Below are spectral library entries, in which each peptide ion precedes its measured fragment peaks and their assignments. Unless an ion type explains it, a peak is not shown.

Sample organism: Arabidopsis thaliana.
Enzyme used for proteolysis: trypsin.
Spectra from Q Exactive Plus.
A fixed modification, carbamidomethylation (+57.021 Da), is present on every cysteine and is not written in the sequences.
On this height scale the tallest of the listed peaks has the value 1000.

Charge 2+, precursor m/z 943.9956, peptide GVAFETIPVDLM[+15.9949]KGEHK
1169.596: 1000 "y10+" / 228.135: 329 "b3+" / 120.080: 281 "immonium F" / 129.102: 272 "a2+" / 700.373: 256 "b7-H2O+" / 587.284: 169 "b6-H2O+" /
605.294: 162 "b6+" / 157.097: 142 "b2+" / 277.118: 116 "internal FE" / 598.324: 105 "y5+" / 191.117: 101 "internal AF-CO" / 219.112: 99 "internal AF" /
858.438: 97 "y7+" / 147.112: 95 "y1+" / 585.305: 91 "y10++" / 375.199: 91 "b4+" / 347.205: 90 "a4+" / 348.152: 89 "internal AFE" /
1151.588: 81 "y10-H2O+" / 1383.736: 76 "y12+" / 553.302: 72 "y10-CH4SO++" / 284.170: 71 "y2+" / 973.458: 66 "y8+" / 504.245: 65 "b5+" /
1282.701: 63 "y11+" / 312.153: 60 "internal PVD" / 187.145: 38 "internal TI-CO" / 1512.757: 37 "y13+" / 197.127: 37 "internal PV" / 215.137: 36 "internal TI"
Est. probability: 99%

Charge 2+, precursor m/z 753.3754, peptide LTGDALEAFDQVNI
120.080: 1000 "immonium F" / 246.144: 868 "y2+" / 229.118: 854 "y2-NH3+" / 244.091: 545 "internal GDA" / 228.134: 379 "y2-H2O+" / 771.385: 302 "b8+" /
391.158: 274 "internal FDQ" / 458.231: 261 "b5+" / 215.136: 250 "b2+" / 187.144: 248 "a2+" / 700.349: 229 "b7+" / 101.071: 221 "immonium Q" /
1033.482: 185 "b10+" / 132.101: 179 "y1+" / 314.172: 176 "internal ALE" / 1161.554: 170 "b11+" / 571.310: 163 "b6+" / 274.102: 149 "internal TGD" /
343.159: 146 "internal DQV" / 440.217: 143 "b5-H2O+" / 197.126: 139 "b2-H2O+" / 345.139: 136 "internal TGDA" / 334.139: 133 "internal AFD" / 918.463: 133 "b9+" /
387.187: 126 "b4+" / 553.300: 120 "b6-H2O+" / 682.331: 108 "b7-H2O+"
Est. probability: 99%